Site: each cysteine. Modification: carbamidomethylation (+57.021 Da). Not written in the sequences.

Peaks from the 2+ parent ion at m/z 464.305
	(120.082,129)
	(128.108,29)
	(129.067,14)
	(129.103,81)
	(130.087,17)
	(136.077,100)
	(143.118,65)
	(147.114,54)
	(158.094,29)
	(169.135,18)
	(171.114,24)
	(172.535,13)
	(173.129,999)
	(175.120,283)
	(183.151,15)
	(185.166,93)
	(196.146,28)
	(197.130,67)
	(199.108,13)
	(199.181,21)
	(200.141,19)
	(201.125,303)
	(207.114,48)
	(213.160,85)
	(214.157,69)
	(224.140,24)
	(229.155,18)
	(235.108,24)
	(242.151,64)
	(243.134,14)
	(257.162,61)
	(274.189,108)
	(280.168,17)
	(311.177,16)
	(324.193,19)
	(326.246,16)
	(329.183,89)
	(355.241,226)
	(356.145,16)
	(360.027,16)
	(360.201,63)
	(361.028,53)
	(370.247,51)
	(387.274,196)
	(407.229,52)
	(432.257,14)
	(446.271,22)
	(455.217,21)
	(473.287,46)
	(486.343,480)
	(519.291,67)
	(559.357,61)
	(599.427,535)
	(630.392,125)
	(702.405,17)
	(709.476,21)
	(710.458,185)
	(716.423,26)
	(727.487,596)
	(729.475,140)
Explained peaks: {"175.120": "y1 +R", "274.189": "y2 +V", "387.274": "y3 +L", "486.343": "y4 +V", "599.427": "y5 +I", "727.487": "y6 +Q", "201.125": "b2 +SL", "329.183": "b3 +Q", "158.094": "y1-NH3", "257.162": "y2-NH3", "370.247": "y3-NH3", "710.458": "y6-NH3", "311.177": "b3-H2O", "173.129": "a2", "185.166": "internal IV-CO", "213.160": "internal IV", "214.157": "internal LQ-CO", "242.151": "internal LQ", "326.246": "internal IVL"}
First choice: SLQIVLVR
Conf.: 0.99
Alternatives: none in contention
Monoisotopic mass: 926.5913 Da; Matched intensity: 70%; Cleavages seen: 6 of 7; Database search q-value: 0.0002; Residues the ladder does not order: S1-L2

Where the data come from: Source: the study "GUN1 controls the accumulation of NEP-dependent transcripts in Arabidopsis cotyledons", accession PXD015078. Species of origin: Arabidopsis thaliana. Conditions of this sample: strain: Col-0; genotype: wild type; material: seedlings (cotyledons); treatment: lincomycin; time: 6 days after sowing; extract: soluble protein fraction. Enzyme used for proteolysis: trypsin. Spectra from Q Exactive.